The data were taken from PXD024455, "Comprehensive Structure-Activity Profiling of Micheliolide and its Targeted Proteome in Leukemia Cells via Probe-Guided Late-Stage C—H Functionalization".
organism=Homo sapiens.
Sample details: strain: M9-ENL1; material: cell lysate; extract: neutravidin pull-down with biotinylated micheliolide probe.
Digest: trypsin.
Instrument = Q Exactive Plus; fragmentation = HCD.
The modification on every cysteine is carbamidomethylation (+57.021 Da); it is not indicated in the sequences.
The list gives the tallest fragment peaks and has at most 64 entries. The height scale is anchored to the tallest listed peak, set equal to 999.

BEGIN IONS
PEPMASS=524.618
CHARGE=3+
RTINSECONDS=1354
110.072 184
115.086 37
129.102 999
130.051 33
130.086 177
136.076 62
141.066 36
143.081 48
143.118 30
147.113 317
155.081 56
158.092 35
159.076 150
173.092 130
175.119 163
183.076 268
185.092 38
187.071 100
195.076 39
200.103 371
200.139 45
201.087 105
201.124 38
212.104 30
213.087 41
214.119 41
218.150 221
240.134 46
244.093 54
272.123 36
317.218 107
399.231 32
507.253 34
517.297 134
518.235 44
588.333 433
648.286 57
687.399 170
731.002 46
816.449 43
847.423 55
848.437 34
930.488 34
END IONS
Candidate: AQKADKNEVAAEVAK
Reliability: near certain, 99%
PTMs: none; Calculated mass: 1570.8315 Da; Share of listed intensity explained: 79%; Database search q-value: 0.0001; Protein match: Methionine--tRNA ligase, cytoplasmic (MARS1, P56192); Organism: Homo sapiens; Observed mass: 1570.832 Da; Order not fixed by the main ion series: A1-Q2, K3-A4, D5-K6, A11-E12
Ion assignments: 147.113 = y1 | 218.150 = y2 | 317.218 = y3 | 517.297 = y5 | 588.333 = y6 | 687.399 = y7 | 816.449 = y8 | 930.488 = y9 | 200.103 = b2 | 399.231 = b4 | 129.102 = y1-H2O | 130.086 = y1-NH3 | 200.139 = y2-H2O | 201.124 = y2-NH3 | 183.076 = b2-NH3 | 115.086 = internal AA-CO | 143.081 = internal AA | 159.076 = internal AD-CO | 173.092 = internal AE-CO | 187.071 = internal AD | 201.087 = internal AE | 244.093 = internal NE | 272.123 = internal AAE